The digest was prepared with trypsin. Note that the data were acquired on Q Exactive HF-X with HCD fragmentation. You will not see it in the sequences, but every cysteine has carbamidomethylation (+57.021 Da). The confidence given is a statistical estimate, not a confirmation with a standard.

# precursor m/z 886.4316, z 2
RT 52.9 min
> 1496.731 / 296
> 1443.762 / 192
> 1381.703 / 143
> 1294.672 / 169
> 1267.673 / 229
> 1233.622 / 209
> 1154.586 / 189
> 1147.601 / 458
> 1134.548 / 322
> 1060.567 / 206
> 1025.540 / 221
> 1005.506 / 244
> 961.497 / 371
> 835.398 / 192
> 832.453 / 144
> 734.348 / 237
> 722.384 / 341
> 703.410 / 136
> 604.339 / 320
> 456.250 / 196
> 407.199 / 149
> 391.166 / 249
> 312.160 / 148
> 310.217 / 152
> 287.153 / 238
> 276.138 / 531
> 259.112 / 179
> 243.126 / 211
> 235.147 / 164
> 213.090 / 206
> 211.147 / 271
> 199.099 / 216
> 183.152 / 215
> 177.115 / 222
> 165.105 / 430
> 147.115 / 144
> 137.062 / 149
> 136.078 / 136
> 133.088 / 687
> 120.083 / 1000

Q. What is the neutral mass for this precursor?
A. Multiplying (m/z − 1.00728) by 2 gives a neutral mass of 1770.849 Da.

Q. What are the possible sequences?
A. FQDSFSVEEVSQEIK (90%)

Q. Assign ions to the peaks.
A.
120.08	Imm-F
147.12	y1
259.11	b2-NH3
276.14	b2
391.17	b3
604.34	y5
703.41	y6
832.45	y7
961.50	y8
1060.57	y9
1147.60	y10
1294.67	y11
1381.70	y12
1496.73	y13
Likely interfering peptide: VYSGVLESGSYVLNASK/2 at m/z 886.97, with b4 407.20, y10 1025.54, y11 1154.59, y12 1267.67